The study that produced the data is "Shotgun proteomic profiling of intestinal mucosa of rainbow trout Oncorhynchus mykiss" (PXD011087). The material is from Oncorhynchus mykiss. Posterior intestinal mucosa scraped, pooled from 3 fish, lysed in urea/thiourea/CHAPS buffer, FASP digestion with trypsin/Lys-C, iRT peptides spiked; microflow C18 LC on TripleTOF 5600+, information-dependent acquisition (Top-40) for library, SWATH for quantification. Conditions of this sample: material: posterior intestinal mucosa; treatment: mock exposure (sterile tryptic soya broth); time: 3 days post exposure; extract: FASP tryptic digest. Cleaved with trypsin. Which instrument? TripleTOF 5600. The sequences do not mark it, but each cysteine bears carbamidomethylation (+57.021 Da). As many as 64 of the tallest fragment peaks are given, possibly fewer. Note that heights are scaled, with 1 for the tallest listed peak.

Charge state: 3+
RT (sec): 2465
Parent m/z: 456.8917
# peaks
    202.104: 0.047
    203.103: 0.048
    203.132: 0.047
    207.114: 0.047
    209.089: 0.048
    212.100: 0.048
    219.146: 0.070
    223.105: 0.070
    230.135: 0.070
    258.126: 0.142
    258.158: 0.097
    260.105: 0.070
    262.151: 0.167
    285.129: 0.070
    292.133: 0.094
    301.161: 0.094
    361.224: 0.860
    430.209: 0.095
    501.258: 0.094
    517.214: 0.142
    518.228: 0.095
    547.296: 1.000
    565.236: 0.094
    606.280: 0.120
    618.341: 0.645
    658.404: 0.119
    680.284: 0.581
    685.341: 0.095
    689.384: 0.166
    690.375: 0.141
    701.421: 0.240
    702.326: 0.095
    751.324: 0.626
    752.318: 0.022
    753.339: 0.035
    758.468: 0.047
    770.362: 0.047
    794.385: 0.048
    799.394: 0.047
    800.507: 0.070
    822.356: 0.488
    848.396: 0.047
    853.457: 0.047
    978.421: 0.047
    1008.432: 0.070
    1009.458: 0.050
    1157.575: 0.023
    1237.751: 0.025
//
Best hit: KEDGSYAAWVSR
P(correct): 0.90
Modified residues: none
Precursor error: +4.6 ppm
Share of listed intensity explained: 62%
Cleavages seen: 5 of 11
Residues whose order the peaks leave open: K1-Y6, S11-R12
Fragment assignments:
mz,ion
547.296,y(4)
361.224,y(3)
618.341,y(5)
751.324,b(7)
680.284,b(6)
822.356,b(8)
262.151,y(2)
689.384,y(6)
301.161,y(5)-NH3++
1008.432,b(9)